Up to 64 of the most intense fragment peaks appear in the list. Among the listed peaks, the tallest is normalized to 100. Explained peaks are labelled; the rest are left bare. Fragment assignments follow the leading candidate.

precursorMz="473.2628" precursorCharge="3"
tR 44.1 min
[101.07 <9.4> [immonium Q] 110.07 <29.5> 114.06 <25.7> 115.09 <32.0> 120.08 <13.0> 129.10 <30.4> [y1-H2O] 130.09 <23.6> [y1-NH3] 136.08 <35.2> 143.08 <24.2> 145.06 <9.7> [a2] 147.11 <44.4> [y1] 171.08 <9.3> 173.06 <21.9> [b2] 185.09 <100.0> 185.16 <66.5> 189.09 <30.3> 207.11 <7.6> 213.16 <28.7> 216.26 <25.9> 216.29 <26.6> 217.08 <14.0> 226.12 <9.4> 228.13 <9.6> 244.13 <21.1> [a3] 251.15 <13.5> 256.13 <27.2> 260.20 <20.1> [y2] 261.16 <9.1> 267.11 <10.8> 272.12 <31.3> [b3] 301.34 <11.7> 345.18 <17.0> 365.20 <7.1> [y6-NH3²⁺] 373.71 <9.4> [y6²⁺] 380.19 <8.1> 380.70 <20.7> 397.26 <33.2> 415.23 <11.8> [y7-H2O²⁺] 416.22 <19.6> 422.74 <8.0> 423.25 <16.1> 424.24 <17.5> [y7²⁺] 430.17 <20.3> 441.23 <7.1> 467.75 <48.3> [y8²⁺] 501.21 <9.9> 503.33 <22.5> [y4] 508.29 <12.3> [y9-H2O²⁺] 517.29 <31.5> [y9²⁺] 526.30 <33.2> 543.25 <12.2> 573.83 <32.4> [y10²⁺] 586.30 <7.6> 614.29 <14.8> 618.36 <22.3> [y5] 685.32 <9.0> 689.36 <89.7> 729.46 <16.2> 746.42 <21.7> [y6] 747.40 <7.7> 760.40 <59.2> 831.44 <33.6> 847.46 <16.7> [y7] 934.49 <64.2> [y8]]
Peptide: DGVLVSTQDSRIK
P(correct): 90%
PTMs: none
Monoisotopic mass: 1416.7573 Da
Mass error: +6.6 ppm
Share of listed intensity explained: 35%
Source protein: Roundabout homolog 1 (Robo1, O89026)
Stretches of unproven order: D1-G2, S10-R11

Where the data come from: Sample from Mus musculus. Conditions of this sample: strain: C57BL/10J; extract: SDS lysate, MED FASP LysC and trypsin digest. Enzymatic digestion was performed using trypsin. Instrument used: Q Exactive HF. Fragmentation used: HCD.